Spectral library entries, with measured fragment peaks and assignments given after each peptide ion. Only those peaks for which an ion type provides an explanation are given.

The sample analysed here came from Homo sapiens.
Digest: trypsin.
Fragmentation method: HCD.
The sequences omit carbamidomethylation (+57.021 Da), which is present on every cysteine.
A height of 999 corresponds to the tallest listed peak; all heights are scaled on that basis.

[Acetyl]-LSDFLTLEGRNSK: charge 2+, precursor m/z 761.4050
120.080[197] "immonium F"
128.107[668] "a1"
147.112[97] "y1"
215.140[260] "a2"
225.124[156] "b2-H2O"
243.133[146] "b2"
340.152[177] "b3-H2O"
358.161[907] "b3"
505.231[347] "b4"
561.320[247] "y5"
690.356[373] "y6"
803.448[410] "y7"
904.482[999] "y8"
1017.566[407] "y9"
Assignment confidence: highly likely, 90%

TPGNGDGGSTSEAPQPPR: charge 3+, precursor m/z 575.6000
171.076[26] "internal ST-H2O"
175.118[54] "y1"
185.115[16] "y3++"
189.086[15] "internal ST"
198.124[13] "internal PQ-CO"
199.071[106] "internal SE-H2O"
217.081[63] "internal SE"
226.119[132] "internal PQ"
289.158[14] "y5-NH3++"
297.671[234] "y5++"
333.190[24] "y6++"
352.196[73] "y3-NH3"
369.224[349] "y3"
389.166[11] "internal TSEA"
497.280[75] "y4"
542.218[15] "b6"
594.336[999] "y5"
638.244[20] "b8-H2O"
656.258[19] "b8"
665.372[267] "y6"
725.276[92] "b9-H2O"
743.290[57] "b9"
794.415[151] "y7"
826.329[74] "b10-H2O"
827.320[48] "b10-NH3"
844.337[59] "b10"
881.445[67] "y8"
913.360[85] "b11-H2O"
931.378[16] "b11"
1060.414[57] "b12"
Assignment confidence: almost certain, 99%